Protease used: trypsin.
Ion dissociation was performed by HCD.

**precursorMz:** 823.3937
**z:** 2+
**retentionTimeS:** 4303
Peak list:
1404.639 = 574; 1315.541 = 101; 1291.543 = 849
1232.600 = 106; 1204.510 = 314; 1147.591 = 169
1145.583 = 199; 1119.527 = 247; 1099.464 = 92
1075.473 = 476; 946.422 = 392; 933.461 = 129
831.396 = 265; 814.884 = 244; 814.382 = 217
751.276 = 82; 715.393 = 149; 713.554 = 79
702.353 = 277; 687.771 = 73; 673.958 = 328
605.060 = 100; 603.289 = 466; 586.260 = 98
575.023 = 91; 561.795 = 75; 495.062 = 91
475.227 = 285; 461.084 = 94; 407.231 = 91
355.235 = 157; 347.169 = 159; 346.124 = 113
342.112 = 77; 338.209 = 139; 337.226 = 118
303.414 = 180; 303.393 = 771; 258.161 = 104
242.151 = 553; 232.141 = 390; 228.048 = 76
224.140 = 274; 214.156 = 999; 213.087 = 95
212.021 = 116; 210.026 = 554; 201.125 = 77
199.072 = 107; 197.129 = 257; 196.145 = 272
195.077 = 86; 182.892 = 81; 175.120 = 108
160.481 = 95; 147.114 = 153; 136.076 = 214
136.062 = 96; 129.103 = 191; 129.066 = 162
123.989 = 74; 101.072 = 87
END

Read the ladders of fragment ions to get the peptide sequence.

Taking the precursor at m/z 823.3937 with its charge of 2+, we get a neutral mass of 1644.773 Da.

y ladder, read from the C-terminal end, beginning with water plus a proton (19.018):
y1 175.120: +156.102 = R
y2 232.141: +57.021 = G
y3 347.169: +115.028 = a mass that would fit D
y4 475.227: +128.058 = Q
y5 603.289: +128.062 = Q
y6 702.353: +99.064 = V
y7 831.396: +129.043 = E
y8 946.422: +115.026 = D
y9 1075.473: +129.051 = E
y10 1204.510: +129.037 = E
y11 1291.543: +87.033 = S
y12 1404.639: +113.096 = L/I
From the last y ion to the whole peptide (MH+): 241.14 = perhaps L/I + Q (order unknown)

Reading from the N-terminal end, the b series starts at a proton (1.007):
b2 242.151: +241.144 = perhaps L/I + Q (order unknown)
b3 355.235: +113.084 = L/I

These singly charged ions give only part of the sequence: [241.144]LSEEDEVQQ[115.028]GR. Each L may be isoleucine.

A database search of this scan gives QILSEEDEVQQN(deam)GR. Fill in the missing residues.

QI accounts for the 241.144 gap (calc. 241.143).
N(deam) accounts for the 115.028 gap (calc. 115.027).
Whole peptide: calculated 1644.759 Da, measured 1644.773.

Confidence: firm
Fragment assignments:
  101.072 a1
  175.120 y1
  201.125 int. LS
  214.156 a2
  224.140 b2-18
  232.141 y2
  242.151 b2
  337.226 b3-18
  338.209 b3-17
  346.124 int. SEE
  347.169 y3
  355.235 b3
  475.227 y4
  586.260 y5-17
  603.289 y5
  702.353 y6
  814.382 p-18(2+)
  814.884 p-17(2+)
  831.396 y7
  946.422 y8
  1075.473 y9
  1204.510 y10
  1291.543 y11
  1404.639 y12